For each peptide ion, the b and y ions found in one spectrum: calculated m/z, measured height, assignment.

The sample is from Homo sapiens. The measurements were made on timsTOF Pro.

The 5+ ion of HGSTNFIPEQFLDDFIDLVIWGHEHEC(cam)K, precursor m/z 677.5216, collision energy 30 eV
497.21[100%] "b5"
573.24[68%] "y4"
598.27[58%] "y9++"
644.28[70%] "b6"
704.35[54%] "y11++"
757.36[48%] "b7"
761.86[58%] "y12++"
839.35[15%] "y6"
896.37[43%] "y7"
949.45[26%] "y15++"
1063.50[34%] "y17++"
1082.45[31%] "y8"

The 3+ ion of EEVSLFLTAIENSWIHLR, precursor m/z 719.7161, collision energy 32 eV
425.26[12%] "y3"
538.35[63%] "y4"
558.28[43%] "b5"
584.32[54%] "y9++"
726.90[100%] "y12++"
800.44[88%] "y13++"
811.46[56%] "y6"
925.50[38%] "y7"
1054.54[47%] "y8"
1339.71[28%] "y11"

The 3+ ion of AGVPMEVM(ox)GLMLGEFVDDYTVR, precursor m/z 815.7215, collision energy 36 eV
538.30[27%] "y4"
657.32[47%] "y11++"
684.34[42%] "b7"
722.84[97%] "y12++"
768.35[100%] "y6"
1014.49[42%] "y8"
1109.52[44%] "y19++"
1200.55[32%] "y10"

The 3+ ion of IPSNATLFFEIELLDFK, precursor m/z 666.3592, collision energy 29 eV
439.26[82%] "y7++"
584.30[100%] "b6"
635.38[29%] "y5"
764.42[52%] "y6"
877.50[39%] "y7"
1120.57[14%] "b10"
1153.61[30%] "y9"

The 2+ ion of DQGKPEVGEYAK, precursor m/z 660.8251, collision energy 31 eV
244.09[78%] "b2"
301.11[94%] "b3"
567.28[58%] "y5"
655.30[100%] "b6"
892.44[34%] "y8"

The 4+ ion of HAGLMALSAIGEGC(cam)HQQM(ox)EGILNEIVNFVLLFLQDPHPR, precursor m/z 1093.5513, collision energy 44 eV
506.28[79%] "y4"
694.37[93%] "b7"
749.37[70%] "y6"
817.38[79%] "b16++"
862.45[88%] "y7"
965.52[100%] "b10"
1009.52[42%] "y8"
1122.61[21%] "y9"
1339.13[60%] "b25++"